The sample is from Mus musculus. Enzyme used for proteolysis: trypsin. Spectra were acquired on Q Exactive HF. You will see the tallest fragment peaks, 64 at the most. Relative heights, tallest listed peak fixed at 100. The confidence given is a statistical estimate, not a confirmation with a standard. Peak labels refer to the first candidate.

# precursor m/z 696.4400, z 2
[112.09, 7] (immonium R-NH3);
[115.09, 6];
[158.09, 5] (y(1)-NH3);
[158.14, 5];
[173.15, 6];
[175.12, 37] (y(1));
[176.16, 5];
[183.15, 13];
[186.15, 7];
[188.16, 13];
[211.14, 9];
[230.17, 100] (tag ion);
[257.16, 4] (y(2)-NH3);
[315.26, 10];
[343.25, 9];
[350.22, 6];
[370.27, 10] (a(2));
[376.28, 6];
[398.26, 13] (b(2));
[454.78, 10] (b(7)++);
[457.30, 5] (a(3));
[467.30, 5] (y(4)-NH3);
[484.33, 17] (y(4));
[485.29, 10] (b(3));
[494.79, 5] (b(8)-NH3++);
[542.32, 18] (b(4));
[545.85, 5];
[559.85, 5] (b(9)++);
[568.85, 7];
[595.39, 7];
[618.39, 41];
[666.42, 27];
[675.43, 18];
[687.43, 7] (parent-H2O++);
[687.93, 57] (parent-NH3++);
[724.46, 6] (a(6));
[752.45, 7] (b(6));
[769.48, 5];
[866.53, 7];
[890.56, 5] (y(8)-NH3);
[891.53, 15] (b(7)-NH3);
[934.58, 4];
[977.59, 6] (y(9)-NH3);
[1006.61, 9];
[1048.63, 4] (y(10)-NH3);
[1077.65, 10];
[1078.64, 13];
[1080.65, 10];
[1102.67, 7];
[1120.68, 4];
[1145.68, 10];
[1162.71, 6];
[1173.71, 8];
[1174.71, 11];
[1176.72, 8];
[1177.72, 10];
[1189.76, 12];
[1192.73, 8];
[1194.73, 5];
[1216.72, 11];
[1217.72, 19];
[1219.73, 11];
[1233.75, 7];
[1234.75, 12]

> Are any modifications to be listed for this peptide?
Yes, record a TMT 6/10/11-plex tag on the N-terminus.

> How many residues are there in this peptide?
The peptide is 11 residues long.

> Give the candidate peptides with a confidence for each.
[+229.1629]-PASGPIRPIVR
Assignment confidence: secure, 99%

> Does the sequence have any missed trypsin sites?
None were missed.

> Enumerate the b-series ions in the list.
b2, b3, b4, b6, b7 and b9.